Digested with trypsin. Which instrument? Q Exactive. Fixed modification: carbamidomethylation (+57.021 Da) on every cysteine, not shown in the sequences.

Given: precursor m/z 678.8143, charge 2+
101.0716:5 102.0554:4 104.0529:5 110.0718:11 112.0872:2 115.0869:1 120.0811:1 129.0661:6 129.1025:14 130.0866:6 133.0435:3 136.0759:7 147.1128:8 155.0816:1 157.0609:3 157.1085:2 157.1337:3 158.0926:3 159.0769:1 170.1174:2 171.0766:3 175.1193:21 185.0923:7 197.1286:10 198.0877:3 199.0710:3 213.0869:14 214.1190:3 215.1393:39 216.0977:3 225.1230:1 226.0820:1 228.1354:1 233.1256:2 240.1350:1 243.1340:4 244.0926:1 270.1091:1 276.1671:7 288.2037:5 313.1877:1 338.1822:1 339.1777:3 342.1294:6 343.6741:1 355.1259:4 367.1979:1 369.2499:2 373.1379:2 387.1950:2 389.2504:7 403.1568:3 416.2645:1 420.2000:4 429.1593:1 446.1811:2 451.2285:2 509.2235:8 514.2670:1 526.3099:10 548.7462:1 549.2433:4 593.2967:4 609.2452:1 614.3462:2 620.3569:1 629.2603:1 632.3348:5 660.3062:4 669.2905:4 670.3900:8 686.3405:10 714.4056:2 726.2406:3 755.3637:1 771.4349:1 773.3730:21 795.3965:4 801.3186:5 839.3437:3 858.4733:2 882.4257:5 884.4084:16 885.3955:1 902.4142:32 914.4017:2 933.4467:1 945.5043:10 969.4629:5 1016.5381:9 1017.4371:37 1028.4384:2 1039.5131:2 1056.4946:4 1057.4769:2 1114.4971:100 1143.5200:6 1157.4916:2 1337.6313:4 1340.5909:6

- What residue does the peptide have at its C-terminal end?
  R (arginine).

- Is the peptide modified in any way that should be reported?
  No, there is none to report.

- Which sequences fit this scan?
  EIPDESCHITR
Confidence in the match: 99%

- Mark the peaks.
  y1 175.1193, y2 276.1671, y3 389.2504, y4 526.3099, y5 686.3405, y5++ 343.6741, y6 773.3730, y7 902.4142, y8 1017.4371, y8++ 509.2235, y9 1114.4971, b2 243.1340, y1-H2O 157.1085, y1-NH3 158.0926, y6-H2O 755.3637, y7-H2O 884.4084, y7-NH3 885.3955, y9-H2O++ 548.7462, y9-NH3++ 549.2433, b2-H2O 225.1230, a1 102.0554, a2 215.1393, PD-CO internal 185.0923, PD internal 213.0869, PDE internal 342.1294, PDES internal 429.1593, H immonium 110.0718, R-NH3 immonium 112.0872, C(cam) immonium 133.0435

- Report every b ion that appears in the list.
  b2.